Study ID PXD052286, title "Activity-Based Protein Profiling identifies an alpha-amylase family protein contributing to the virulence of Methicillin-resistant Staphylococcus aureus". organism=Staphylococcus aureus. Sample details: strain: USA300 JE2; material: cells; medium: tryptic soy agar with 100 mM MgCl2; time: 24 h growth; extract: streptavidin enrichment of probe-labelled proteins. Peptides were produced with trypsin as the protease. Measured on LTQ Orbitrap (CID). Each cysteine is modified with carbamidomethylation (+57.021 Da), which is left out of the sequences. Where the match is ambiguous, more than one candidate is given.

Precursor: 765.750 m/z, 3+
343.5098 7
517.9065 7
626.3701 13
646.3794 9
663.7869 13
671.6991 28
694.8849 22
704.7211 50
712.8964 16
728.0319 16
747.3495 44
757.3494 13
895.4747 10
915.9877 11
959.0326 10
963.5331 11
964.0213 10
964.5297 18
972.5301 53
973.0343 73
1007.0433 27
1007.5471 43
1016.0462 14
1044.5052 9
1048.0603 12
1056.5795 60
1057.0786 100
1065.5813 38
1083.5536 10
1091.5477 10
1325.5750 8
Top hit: TVLIQELINNIAQEHGGISVF [0.75]; alternatively other [0.25]
Observed mass: 2294.228 Da
Explained peaks:
343.5098 7 ?
517.9065 7 ?
626.3701 13 ?
646.3794 9 ?
663.7869 13 ?
671.6991 28 ?
694.8849 22 ?
704.7211 50 ?
712.8964 16 ?
728.0319 16 ?
747.3495 44 ?
757.3494 13 ?
895.4747 10 ?
915.9877 11 b17^2
959.0326 10 ?
963.5331 11 b18-H2O^2
964.0213 10 b18-NH3^2
964.5297 18 b18-NH3^2 isotope
972.5301 53 b18^2
973.0343 73 b18^2 isotope
1007.0433 27 b19-H2O^2
1007.5471 43 b19-H2O^2 isotope
1016.0462 14 b19^2
1044.5052 9 y10
1048.0603 12 y19^2
1056.5795 60 b20-H2O^2
1057.0786 100 b20-H2O^2 isotope
1065.5813 38 b20^2
1083.5536 10 ?
1091.5477 10 ?
1325.5750 8 ?